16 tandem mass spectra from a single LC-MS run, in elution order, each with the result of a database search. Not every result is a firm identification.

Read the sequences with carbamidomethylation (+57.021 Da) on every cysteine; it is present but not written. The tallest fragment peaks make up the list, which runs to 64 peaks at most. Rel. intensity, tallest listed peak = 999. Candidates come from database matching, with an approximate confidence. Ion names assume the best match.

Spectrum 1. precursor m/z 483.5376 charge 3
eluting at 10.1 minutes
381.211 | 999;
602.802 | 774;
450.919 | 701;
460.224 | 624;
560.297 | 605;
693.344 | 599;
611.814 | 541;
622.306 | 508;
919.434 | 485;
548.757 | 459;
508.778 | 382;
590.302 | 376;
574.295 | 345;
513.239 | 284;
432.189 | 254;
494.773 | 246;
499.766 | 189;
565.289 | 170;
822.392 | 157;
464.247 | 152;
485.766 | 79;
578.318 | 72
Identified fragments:
  432.189 b4-H3PO4
  460.224 y9++
  565.289 y5
  622.306 y6
  693.344 y7
  822.392 y8
  919.434 y9
Sequences that fit: {"S[Phospho]FSQPEAGGSHHK": 0.80, "SFS[Phospho]QPEAGGSHHK": 0.10}

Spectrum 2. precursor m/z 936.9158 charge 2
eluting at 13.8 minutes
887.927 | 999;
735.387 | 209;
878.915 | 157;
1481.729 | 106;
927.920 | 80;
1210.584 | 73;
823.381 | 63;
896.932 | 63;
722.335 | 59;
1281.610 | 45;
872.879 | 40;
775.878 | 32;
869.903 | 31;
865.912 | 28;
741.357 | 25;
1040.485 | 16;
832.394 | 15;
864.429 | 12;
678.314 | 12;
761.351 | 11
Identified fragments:
  678.314 b7-H3PO4
  741.357 y14++
  775.878 y15-H3PO4++
  832.394 y8
  887.927 precursor-H3PO4++
  927.920 precursor-H2O++
  1210.584 y11
  1481.729 y14
Sequences that fit: {"SHS[Phospho]SPSLHQDEAPTTAK": 0.60, "S[Phospho]HSSPSLHQDEAPTTAK": 0.15, "SHSS[Phospho]PSLHQDEAPTTAK": 0.05}

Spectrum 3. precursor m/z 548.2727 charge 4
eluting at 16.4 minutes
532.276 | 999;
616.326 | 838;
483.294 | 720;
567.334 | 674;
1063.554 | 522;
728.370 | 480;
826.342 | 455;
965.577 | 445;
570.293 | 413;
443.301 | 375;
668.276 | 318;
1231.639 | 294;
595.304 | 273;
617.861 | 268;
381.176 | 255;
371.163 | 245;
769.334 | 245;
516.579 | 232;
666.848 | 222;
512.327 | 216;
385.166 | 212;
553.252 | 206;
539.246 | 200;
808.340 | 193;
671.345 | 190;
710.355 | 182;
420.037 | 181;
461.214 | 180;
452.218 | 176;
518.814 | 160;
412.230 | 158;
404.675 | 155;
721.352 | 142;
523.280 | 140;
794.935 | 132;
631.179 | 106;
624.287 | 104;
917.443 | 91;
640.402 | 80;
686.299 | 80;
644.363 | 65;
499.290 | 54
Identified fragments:
  371.163 b4-H2O
  443.301 y4
  483.294 y9-H3PO4++
  512.327 y5-H3PO4
  518.814 y10-H3PO4++
  523.280 y9-H2O++
  532.276 y9++
  539.246 b6-H2O
  567.334 y11-H3PO4++
  616.326 y11++
  617.861 y12-H3PO4++
  640.402 y6-H3PO4
  666.848 y12++
  668.276 b7-H2O
  686.299 b7
  721.352 y6-NH3
  769.334 b8-H2O
  965.577 y9-H3PO4
  1063.554 y9
  1231.639 y11
Sequences that fit: {"SETAPAETATPAPVEKS[Phospho]PAKK": 0.90}
Order taken from the database: S1-E7, T8-A9, P11-A12, P13-S17, P18-K21

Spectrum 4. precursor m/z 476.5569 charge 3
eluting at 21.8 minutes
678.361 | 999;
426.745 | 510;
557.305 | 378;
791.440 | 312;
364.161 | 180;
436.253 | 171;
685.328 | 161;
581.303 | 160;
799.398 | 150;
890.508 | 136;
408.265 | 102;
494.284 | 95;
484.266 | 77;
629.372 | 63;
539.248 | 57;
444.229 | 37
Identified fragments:
  364.161 int. PHE
  494.284 y9++
  539.248 b6-H3PO4
  557.305 y11-H3PO4++
  581.303 y5
  678.361 y6
  791.440 y7
  890.508 y8
Sequences that fit: {"SEGS[Phospho]PVLPHEPAK": 0.98}
Order taken from the database: S1-S4, H9-K13

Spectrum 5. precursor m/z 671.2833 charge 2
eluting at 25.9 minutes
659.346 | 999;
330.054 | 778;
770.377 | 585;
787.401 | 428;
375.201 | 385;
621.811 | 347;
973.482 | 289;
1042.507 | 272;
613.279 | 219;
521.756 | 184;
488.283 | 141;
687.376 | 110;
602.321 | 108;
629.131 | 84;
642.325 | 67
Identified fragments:
  375.201 y4
  488.283 y5
  521.756 y10-H3PO4++
  602.321 y6
  642.325 y7-NH3
  659.346 y7
  770.377 y8-NH3
  787.401 y8
  973.482 y9
  1042.507 y10-H3PO4
Sequences that fit: {"SNS[Phospho]WQGNLGGNK": 0.95}
Order taken from the database: S1-S3, G9-K12

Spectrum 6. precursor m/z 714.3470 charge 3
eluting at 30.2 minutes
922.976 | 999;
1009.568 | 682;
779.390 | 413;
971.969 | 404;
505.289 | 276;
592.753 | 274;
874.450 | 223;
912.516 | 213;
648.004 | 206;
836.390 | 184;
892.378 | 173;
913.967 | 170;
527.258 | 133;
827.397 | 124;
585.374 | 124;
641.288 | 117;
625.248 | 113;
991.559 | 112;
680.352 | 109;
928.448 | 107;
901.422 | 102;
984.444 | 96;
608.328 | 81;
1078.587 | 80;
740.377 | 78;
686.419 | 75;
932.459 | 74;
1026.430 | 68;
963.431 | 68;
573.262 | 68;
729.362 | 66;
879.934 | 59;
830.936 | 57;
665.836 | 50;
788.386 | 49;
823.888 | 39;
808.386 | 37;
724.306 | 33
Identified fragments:
  505.289 y9++
  585.374 y5
  608.328 y11-H3PO4++
  680.352 y13-H3PO4++
  686.419 y6
  830.936 y16-H3PO4++
  874.450 y17-H3PO4++
  879.934 y16++
  912.516 y8
  922.976 y18-H3PO4++
  971.969 y18++
  991.559 y9-H2O
  1009.568 y9
  1078.587 y10-H3PO4
Sequences that fit: {"TPPSTTVGSHS[Phospho]PPETPVLTR": 0.95}
Order taken from the database: T1-P2, P3-S4, T5-S11, P13-E14, P16-R20

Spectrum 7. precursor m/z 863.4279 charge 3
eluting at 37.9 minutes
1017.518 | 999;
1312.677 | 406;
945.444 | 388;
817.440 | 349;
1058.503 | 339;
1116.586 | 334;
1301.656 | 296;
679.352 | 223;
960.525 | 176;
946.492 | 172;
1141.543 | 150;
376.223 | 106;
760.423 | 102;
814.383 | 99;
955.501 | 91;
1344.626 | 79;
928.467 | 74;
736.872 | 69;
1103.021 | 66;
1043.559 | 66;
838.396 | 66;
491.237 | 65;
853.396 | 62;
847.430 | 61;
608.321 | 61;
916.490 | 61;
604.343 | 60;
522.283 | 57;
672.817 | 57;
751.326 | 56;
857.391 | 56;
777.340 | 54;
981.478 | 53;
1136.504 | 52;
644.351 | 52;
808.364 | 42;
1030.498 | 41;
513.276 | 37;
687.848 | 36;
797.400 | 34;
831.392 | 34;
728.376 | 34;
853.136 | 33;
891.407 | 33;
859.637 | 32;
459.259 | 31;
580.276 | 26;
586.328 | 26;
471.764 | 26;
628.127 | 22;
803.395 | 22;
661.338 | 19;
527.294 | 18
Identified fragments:
  376.223 y4
  491.237 y5
  580.276 b11++
  586.328 y6-H2O
  608.321 b6-H3PO4
  672.817 b13++
  679.352 b7-H3PO4
  687.848 b14-H3PO4++
  760.423 y8
  777.340 b7
  817.440 y9
  847.430 b9-H3PO4
  928.467 y10-H2O
  946.492 y10
  960.525 b10-H3PO4
  1017.518 y11
  1058.503 b10
  1116.586 y12
  1141.543 b11-H2O
  1301.656 y14
  1344.626 b13
Sequences that fit: {"S[Phospho]PRPTSAPAITQGQVAEGGVLDASAK": 0.45, "SPRPTS[Phospho]APAITQGQVAEGGVLDASAK": 0.35, "SPRPT[Phospho]SAPAITQGQVAEGGVLDASAK": 0.20}

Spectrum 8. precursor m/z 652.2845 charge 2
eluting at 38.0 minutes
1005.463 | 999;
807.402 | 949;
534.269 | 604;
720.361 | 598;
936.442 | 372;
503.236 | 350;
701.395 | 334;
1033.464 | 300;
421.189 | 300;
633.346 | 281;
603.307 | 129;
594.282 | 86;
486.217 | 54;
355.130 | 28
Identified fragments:
  421.189 y3
  486.217 b5-H3PO4
  503.236 y9-H3PO4++
  534.269 y4
  633.346 y5
  720.361 y6
  807.402 y7
  936.442 y8
  1005.463 y9-H3PO4
Sequences that fit: {"SLS[Phospho]ESSVIMDR": 0.98}
Order taken from the database: S1-S3, M9-R11

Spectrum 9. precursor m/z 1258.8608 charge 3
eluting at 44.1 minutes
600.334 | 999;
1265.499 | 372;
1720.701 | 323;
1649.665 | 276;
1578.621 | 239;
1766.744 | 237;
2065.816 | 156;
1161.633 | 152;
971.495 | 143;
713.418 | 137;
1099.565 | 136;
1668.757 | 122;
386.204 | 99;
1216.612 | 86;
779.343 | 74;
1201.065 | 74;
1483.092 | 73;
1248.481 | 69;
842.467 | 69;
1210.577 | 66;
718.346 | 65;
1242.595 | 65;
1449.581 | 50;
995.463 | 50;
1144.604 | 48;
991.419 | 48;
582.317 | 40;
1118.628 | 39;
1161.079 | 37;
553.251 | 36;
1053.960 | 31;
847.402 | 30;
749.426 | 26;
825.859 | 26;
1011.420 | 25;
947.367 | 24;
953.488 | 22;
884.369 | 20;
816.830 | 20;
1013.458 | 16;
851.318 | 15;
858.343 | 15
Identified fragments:
  386.204 y3-H2O
  553.251 b5
  600.334 y5
  713.418 y6
  779.343 b7
  842.467 y7
  953.488 y8-NH3
  991.419 b9
  1099.565 y9
  1248.481 b11-NH3
  1265.499 b11
  1449.581 b13
  1578.621 b14
  1649.665 b15
  1720.701 b16
  2065.816 b19
Sequences that fit: {"NGFPHPEPDCNPSEAASEESNS[Phospho]EIEQEIPVEQK": 0.50, "NGFPHPEPDCNPSEAASEES[Phospho]NSEIEQEIPVEQK": 0.30, "NGFPHPEPDCNPSEAAS[Phospho]EESNSEIEQEIPVEQK": 0.10}

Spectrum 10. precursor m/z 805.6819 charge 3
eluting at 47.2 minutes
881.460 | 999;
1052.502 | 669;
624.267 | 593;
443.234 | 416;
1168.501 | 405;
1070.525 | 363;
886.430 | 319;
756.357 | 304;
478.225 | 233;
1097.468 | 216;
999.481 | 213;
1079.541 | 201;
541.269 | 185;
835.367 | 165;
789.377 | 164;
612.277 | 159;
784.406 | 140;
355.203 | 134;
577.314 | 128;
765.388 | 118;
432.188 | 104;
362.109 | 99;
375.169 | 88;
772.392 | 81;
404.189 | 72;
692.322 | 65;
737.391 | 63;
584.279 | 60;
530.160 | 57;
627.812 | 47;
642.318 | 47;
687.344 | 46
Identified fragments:
  362.109 int. PPS[Phospho]
  478.225 y9-H3PO4++
  541.269 b5-H3PO4
  624.267 y11++
  692.322 y6
  737.391 b7-H3PO4
  789.377 y7
  835.367 b7
  886.430 y8
  999.481 b9-H3PO4
  1052.502 y10-H3PO4
  1070.525 b10-H3PO4
  1097.468 b9
  1168.501 b10
Sequences that fit: {"RLSDS[Phospho]PVFDAPPS[Phospho]PPDSLSDR": 0.75, "RLS[Phospho]DSPVFDAPPS[Phospho]PPDSLSDR": 0.15}

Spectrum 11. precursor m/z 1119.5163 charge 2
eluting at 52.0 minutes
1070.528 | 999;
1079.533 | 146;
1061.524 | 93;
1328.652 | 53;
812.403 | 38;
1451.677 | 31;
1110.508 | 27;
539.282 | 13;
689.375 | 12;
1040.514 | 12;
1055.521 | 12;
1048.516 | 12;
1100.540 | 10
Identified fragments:
  689.375 b6
  812.403 y6
  1040.514 y8
  1070.528 precursor-H3PO4++
  1100.540 b11-H3PO4
  1110.508 precursor-H2O++
  1328.652 b13-H3PO4
  1451.677 y13-H3PO4
Sequences that fit: {"[Gln->pyro-Glu]-QRPVPQPS[Phospho]SASLDEYTLMR": 0.25, "[Gln->pyro-Glu]-QRPVPQPSS[Phospho]ASLDEYTLMR": 0.20, "[Gln->pyro-Glu]-QRPVPQPSSAS[Phospho]LDEYTLMR": 0.15}

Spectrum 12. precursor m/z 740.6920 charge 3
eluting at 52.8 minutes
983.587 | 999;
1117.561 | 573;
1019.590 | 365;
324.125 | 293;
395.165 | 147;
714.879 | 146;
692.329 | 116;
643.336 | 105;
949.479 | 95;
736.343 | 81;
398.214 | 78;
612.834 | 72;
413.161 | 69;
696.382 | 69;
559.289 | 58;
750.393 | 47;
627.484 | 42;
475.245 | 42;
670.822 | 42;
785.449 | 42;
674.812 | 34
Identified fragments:
  413.161 b4-H3PO4
  475.245 y8++
  559.289 y10++
  714.879 y13++
  750.393 y14++
  949.479 y8
  1019.590 y10-H3PO4
  1117.561 y10
Sequences that fit: {"[Acetyl]-S[Phospho]ETAPLAPTIPAPAEKT[Phospho]PVK": 0.45, "[Acetyl]-SET[Phospho]APLAPTIPAPAEKT[Phospho]PVK": 0.40}

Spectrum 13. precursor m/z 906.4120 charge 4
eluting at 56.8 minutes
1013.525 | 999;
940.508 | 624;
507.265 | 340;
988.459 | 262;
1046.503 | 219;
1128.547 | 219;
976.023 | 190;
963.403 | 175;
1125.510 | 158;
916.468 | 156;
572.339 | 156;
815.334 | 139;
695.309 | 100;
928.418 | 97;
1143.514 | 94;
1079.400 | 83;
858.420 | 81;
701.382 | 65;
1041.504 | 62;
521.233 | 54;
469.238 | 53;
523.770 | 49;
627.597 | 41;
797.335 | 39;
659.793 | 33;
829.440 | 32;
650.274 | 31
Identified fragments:
  507.265 y10++
  572.339 y6
  701.382 y7
  797.335 b8-H2O
  815.334 b8
  829.440 y8
  916.468 y9
  928.418 b9
  1013.525 y10
  1125.510 b11-H2O
  1128.547 y11
  1143.514 b11
Sequences that fit: {"EVDPSTGELQSLQM[Oxidation]PES[Phospho]EGPSSLDPSQEGPTGLK": 0.30, "EVDPSTGELQSLQM[Oxidation]PESEGPSS[Phospho]LDPSQEGPTGLK": 0.25, "EVDPSTGELQSLQM[Oxidation]PESEGPS[Phospho]SLDPSQEGPTGLK": 0.25, "EVDPSTGELQS[Phospho]LQM[Oxidation]PESEGPSSLDPSQEGPTGLK": 0.05}

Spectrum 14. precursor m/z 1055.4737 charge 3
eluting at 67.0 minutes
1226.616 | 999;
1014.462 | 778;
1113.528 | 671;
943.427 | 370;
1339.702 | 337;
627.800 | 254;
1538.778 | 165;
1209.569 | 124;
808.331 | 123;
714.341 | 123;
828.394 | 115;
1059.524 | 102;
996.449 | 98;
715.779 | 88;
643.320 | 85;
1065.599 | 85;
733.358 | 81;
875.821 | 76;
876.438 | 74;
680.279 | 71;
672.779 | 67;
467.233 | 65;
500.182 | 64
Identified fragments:
  643.320 y7
  828.394 y9
  943.427 y10
  996.449 y11-H2O
  1014.462 y11
  1059.524 y21++
  1113.528 y12
  1209.569 y13-NH3
  1226.616 y13
  1339.702 y14
Sequences that fit: {"TT[Phospho]PPEAAQNGQS[Phospho]PMAALILVADNAGGSHASK": 0.70, "T[Phospho]TPPEAAQNGQS[Phospho]PMAALILVADNAGGSHASK": 0.15}

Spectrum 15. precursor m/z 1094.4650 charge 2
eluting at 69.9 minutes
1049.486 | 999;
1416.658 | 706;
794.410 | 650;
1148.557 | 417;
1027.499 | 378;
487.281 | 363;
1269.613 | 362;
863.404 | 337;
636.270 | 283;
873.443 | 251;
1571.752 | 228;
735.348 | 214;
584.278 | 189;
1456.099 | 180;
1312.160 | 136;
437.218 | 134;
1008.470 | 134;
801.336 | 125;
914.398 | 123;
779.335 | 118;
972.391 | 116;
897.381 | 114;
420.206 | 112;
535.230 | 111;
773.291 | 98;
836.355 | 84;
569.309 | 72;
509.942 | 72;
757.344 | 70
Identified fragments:
  420.206 y3
  535.230 y4
  735.348 y6
  779.335 b8-H3PO4
  863.404 y7
  1049.486 y8
  1148.557 y9
Sequences that fit: {"[Gln->pyro-Glu]-QIANS[Phospho]QDGYVWQVTDMNR": 0.80, "[Gln->pyro-Glu]-QIANSQDGY[Phospho]VWQVTDMNR": 0.10}

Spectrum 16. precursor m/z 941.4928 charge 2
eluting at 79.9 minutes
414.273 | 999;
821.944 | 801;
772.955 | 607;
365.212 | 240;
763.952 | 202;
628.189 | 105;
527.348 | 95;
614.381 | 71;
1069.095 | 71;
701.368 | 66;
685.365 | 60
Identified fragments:
  414.273 y4
  527.348 y5
  614.381 y6
  701.368 b7
  772.955 y16-H3PO4++
  821.944 y16++
Sequences that fit: {"[Gln->pyro-Glu]-QQPPLGPSSS[Phospho]LLSLPGLK": 0.30, "[Gln->pyro-Glu]-QQPPLGPSS[Phospho]SLLSLPGLK": 0.25, "[Gln->pyro-Glu]-QQPPLGPS[Phospho]SSLLSLPGLK": 0.20, "[Gln->pyro-Glu]-QQPPLGPSSSLLS[Phospho]LPGLK": 0.10}

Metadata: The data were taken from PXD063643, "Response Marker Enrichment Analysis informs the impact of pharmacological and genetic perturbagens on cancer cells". The sample was sourced from Homo sapiens. Recorded for this sample: strain: P31/FUJ; material: acute myeloid leukaemia cell line cells; health: acute myeloid leukaemia; treatment: cytarabine; dose: 2 µM; time: 2 h; extract: phosphopeptide enrichment (TiO2). Digest: trypsin. Instrument for these spectra: Q Exactive.